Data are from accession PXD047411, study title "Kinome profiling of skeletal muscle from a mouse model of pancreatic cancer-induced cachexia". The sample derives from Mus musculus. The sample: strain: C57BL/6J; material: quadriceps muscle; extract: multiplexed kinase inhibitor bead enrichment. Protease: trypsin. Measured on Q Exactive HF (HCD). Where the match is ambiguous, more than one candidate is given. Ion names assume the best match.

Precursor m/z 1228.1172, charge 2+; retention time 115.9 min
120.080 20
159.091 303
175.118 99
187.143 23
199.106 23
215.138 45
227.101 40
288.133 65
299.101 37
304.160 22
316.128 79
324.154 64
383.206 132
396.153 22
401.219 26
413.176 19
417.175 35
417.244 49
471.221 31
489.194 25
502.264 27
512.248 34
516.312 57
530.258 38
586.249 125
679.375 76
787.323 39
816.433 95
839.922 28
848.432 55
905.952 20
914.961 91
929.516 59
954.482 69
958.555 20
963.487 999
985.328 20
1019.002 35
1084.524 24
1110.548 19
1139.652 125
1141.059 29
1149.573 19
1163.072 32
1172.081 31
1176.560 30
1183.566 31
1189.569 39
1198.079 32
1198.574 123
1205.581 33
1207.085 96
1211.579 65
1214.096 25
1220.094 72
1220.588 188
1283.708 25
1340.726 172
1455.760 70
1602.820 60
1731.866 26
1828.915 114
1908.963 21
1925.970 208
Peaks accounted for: 175.118 -> y1 +R | 304.160 -> y2 +E | 417.244 -> y3 +L | 516.312 -> y4 +V | 679.375 -> y5 +Y | 816.433 -> y6 +H | 929.516 -> y7 +L | 1139.652 -> y9 +PI | 1283.708 -> y11 +GS | 1340.726 -> y12 +G | 1455.760 -> y13 +D | 1602.820 -> y14 +F | 1731.866 -> y15 +E | 1828.915 -> y16 +P | 914.961 -> y16++ | 1925.970 -> y17 +P | 963.487 -> y17++ | 215.138 -> b2 +LT | 401.219 -> b3 +W | 530.258 -> b4 +E | 1141.059 -> b20++ | 905.952 -> y16-H2O++ | 954.482 -> y17-H2O++ | 1019.002 -> y18-H2O++ | 383.206 -> b3-H2O | 512.248 -> b4-H2O | 187.143 -> a2 | 502.264 -> a4 | 199.106 -> internal EP-CO | 227.101 -> internal EP | 288.133 -> internal TW | 316.128 -> internal WE | 324.154 -> internal EPP | 417.175 -> internal TWE | 471.221 -> internal PPEF | 489.194 -> internal PEFD | 586.249 -> internal PPEFD | 120.080 -> imm F | 159.091 -> imm W
Candidate: LTWEPPEFDGGSPILHYVLER (99%)
Modifications: none | Theoretical neutral mass: 2454.2220 Da | Error: -0.9 ppm | Intensity explained: 76% | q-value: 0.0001 | Protein's organism: Mus musculus | Residues the ladder does not order: L1-T2, G11-S12, P13-I14